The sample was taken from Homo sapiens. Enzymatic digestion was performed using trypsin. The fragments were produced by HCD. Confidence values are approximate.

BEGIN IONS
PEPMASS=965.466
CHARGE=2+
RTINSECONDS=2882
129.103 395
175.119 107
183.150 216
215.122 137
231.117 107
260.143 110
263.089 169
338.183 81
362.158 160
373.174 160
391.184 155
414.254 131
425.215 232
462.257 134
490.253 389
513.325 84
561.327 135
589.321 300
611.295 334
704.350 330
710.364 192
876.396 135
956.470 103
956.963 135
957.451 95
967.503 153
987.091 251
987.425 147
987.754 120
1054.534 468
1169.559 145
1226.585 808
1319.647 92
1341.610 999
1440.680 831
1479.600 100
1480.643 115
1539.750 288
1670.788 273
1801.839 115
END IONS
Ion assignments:
175.119,y1 +R
338.183,y2 +Y
425.215,y3 +S
611.295,y4 +W
710.364,y5 +V
967.503,y8 +GSI
1054.534,y9 +S
1169.559,y10 +D
1226.585,y11 +G
1341.610,y12 +D
1440.680,y13 +V
1539.750,y14 +V
1670.788,y15 +M
1801.839,y16 +M
260.143,b2 +KM
391.184,b3 +M
490.253,b4 +V
589.321,b5 +V
704.350,b6 +D
876.396,b8 +GD
1319.647,b13
373.174,b3-H2O
462.257,a4
561.327,a5
956.470,p-H2O^2
231.117,MV internal
263.089,MM internal
362.158,MMV internal
956.963,p-H2O^2 iso1
Ranked matches: {"KMMVVDGDSGSIVWSYR": "99%"}
Mods: none | Monoisotopic mass: 1928.9125 Da | Organism: Homo sapiens | Measured neutral mass: 1928.917 Da | Order not fixed by the main ion series: G10-I12